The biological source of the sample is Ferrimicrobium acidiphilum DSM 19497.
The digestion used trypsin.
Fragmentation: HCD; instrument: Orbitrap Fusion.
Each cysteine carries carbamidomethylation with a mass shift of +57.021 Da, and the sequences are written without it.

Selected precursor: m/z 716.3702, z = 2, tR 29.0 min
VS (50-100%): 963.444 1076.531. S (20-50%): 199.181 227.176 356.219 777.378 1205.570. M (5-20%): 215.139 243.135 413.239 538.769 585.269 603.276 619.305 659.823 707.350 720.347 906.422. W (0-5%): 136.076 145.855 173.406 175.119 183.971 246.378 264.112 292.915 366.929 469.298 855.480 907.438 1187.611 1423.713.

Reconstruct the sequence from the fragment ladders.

For precursor m/z 716.3702 and charge 2+: neutral mass 1430.726 Da.

Reading from the C-terminal end, the y series starts at water plus a proton (19.018):
y1 175.119: +156.101 = R
y? 619.305: +444.186 = residues left unassigned
y? 720.347: +101.042 = T
y? 777.378: +57.031 = G
y? 906.422: +129.044 = E
y? 963.444: +57.022 = G
y? 1076.531: +113.087 = L/I
y? 1205.570: +129.039 = E
MH+ exceeds the last y ion by 226.16, corresponding to maybe L/I + L/I

Start at 1.007 (a proton) and follow the b series from the N-terminus:
b2 227.176: +226.169 = maybe L/I + L/I
b3 356.219: +129.043 = E
b4 469.298: +113.079 = L/I

From these steps alone: [226.169 Da]ELGEGT[444.186 Da]R. I and L are not distinguished.

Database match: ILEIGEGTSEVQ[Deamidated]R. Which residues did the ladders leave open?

The gap of 226.169 is IL, calculated 226.168.
The gap of 444.186 is SEVQ[Deamidated], calculated 444.186.
Calculated mass 1430.725 Da; observed 1430.726 Da.

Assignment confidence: fairly confident
Explained peaks: 175.12 y1, 619.31 y5, 720.35 y6, 777.38 y7, 906.42 y8, 963.44 y9, 1076.53 y10, 538.77 y10++, 1205.57 y11, 603.28 y11++, 659.82 y12++, 227.18 b2, 356.22 b3, 469.30 b4, 199.18 a2, 215.14 int LE-CO, 243.14 int LE, 413.24 int LEIG